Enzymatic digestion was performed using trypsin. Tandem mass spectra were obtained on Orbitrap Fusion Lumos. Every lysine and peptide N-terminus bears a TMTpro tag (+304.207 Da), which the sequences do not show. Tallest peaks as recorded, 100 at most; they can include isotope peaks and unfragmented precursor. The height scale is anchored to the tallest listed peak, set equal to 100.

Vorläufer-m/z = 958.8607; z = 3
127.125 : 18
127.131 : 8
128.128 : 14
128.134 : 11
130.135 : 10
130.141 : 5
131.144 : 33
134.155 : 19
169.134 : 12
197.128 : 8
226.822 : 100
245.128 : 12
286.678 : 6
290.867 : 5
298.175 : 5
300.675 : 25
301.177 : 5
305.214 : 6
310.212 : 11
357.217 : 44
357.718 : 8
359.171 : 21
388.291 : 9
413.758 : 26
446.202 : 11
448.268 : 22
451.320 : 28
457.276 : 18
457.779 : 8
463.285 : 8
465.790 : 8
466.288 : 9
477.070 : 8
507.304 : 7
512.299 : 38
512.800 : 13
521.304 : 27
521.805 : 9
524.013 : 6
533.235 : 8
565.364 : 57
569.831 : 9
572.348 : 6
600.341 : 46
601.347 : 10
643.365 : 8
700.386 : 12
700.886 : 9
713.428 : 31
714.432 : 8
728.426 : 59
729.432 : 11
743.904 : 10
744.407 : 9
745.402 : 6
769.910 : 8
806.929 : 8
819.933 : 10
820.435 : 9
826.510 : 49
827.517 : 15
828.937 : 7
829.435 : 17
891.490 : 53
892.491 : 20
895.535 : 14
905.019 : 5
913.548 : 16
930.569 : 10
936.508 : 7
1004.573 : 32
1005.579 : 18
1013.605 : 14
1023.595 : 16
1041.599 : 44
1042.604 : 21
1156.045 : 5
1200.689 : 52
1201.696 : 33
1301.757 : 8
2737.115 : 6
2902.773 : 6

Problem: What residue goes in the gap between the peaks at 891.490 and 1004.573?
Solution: The gap comes to 113.083. The residue that fits is leucine or isoleucine (L/I), residue mass 113.084.

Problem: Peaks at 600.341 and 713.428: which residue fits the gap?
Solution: Gap 113.087: leucine or isoleucine (L/I), residue mass 113.084.

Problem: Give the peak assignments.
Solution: 451.320 [y1]; 565.364 [y2]; 728.426 [y3]; 891.490 [y4]; 1004.573 [y5]; 1200.689 [y7]; 463.285 [b2]; 600.341 [b3]; 300.675 [b3 2+]; 713.428 [b4]; 357.217 [b4 2+]; 826.510 [b5]; 413.758 [b5 2+]; 913.548 [b6]; 457.276 [b6 2+]; 1041.599 [b7]; 521.304 [b7 2+]; 569.831 [b8 2+]; 643.365 [b9 2+]; 700.386 [b10 2+]; 743.904 [b11 2+]; 895.535 [b6-H2O]; 448.268 [b6-H2O 2+]; 1023.595 [b7-H2O]; 512.299 [b7-H2O 2+]; 828.937 [b13-H2O 2+]; 829.435 [b13-NH3 2+]; 572.348 [a3]; 1013.605 [a7]; 169.134 [int. PV-CO]; 197.128 [int. PV]; 245.128 [int. PF]; 298.175 [int. TPV]; 310.212 [int. PVL]; 359.171 [int. PFN]; 446.202 [int. PFNS]; 533.235 [int. PFNSS]; 305.214 [whole tag]; 127.125 [reporter ion]; 127.131 [reporter ion]; 128.128 [reporter ion]; 128.134 [reporter ion]; 130.135 [reporter ion]; 130.141 [reporter ion]; 131.144 [reporter ion]; 134.155 [reporter ion]; 301.177 [b3 2+ M+1]; 357.718 [b4 2+ M+1]; 457.779 [b6 2+ M+1]; 512.800 [b7-H2O 2+ M+1]; 521.805 [b7 2+ M+1]; 601.347 [b3 M+1]; 700.886 [b10 2+ M+1]; 714.432 [b4 M+1]; 729.432 [y3 M+1]; 744.407 [b11 2+ M+1]; 827.517 [b5 M+1]; 892.491 [y4 M+1]; 1005.579 [y5 M+1]; 1042.604 [b7 M+1]; 1201.696 [y7 M+1]

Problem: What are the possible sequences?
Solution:
1) TGHLLSQPFNSSTPVLYYNK | near certain, 99%

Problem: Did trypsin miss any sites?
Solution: No site was missed.